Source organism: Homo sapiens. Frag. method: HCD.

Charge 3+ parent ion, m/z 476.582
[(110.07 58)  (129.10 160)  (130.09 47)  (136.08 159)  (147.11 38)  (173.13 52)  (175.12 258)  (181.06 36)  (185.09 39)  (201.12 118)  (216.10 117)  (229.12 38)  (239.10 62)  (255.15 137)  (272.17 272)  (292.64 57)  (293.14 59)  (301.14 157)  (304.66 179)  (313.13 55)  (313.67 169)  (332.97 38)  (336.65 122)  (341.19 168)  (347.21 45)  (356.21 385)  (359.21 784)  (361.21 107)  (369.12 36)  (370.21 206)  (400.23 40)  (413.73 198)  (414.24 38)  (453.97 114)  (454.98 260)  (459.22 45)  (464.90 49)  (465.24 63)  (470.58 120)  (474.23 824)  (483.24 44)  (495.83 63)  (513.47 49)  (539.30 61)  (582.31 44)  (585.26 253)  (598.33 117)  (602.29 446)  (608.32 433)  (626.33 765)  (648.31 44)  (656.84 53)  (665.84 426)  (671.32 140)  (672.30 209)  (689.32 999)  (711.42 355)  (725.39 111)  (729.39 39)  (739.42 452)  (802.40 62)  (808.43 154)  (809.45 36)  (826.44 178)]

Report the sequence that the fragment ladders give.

The 3+ precursor ion, m/z 476.582, has neutral mass 1426.724 Da.

Reading the y ions from the C-terminus, with water plus a proton (19.018) as the start:
y1 175.12: +156.10 = R
y2 272.17: +97.05 = P
y3 359.21: +87.04 = S
y4 474.23: +115.02 = D
y5 602.29: +128.06 = Q
y6 689.32: +87.03 = S
y7 802.40: +113.08 = L/I
From the last y ion to the intact peptide (MH+): 625.33 = an unread stretch

For the b series, read from the N-terminus and start from a proton (1.007):
b2 185.09: +184.08 = possibly P + S
b3 341.19: +156.10 = R
b5 539.30: +198.11 = possibly P + T
b6 626.33: +87.03 = S
b7 739.42: +113.09 = L/I
b8 826.44: +87.02 = S

From these steps alone: <184.08>R<198.11>SLSQDSPR. L is written for L/I.

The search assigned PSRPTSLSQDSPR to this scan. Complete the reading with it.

- PS: calculated 184.085, observed 184.08
- PT: calculated 198.100, observed 198.11
Peptide mass: 1426.716 Da (calculated).

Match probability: 0.99
Annotated peaks: {"689.32": "y6", "474.23": "y4", "359.21": "y3", "626.33": "b6", "739.42": "b7", "602.29": "y5", "608.32": "b6-H2O", "665.84": "y12²⁺", "711.42": "a7", "272.17": "y2", "175.12": "y1", "585.26": "y5-NH3", "672.30": "y6-NH3", "370.21": "b7²⁺", "413.73": "b8²⁺", "304.66": "b6-H2O²⁺", "826.44": "b8", "313.67": "b6²⁺", "341.19": "b3", "808.43": "b8-H2O", "671.32": "y6-H2O", "255.15": "y2-NH3", "336.65": "y6-NH3²⁺", "470.58": "precursor-H2O³⁺", "201.12": "internal SL", "598.33": "a6", "216.10": "internal SQ", "361.21": "b7-H2O²⁺", "802.40": "y7", "539.30": "b5", "292.64": "y5-H2O²⁺", "656.84": "y12-H2O²⁺", "173.13": "internal SL-CO", "185.09": "b2"}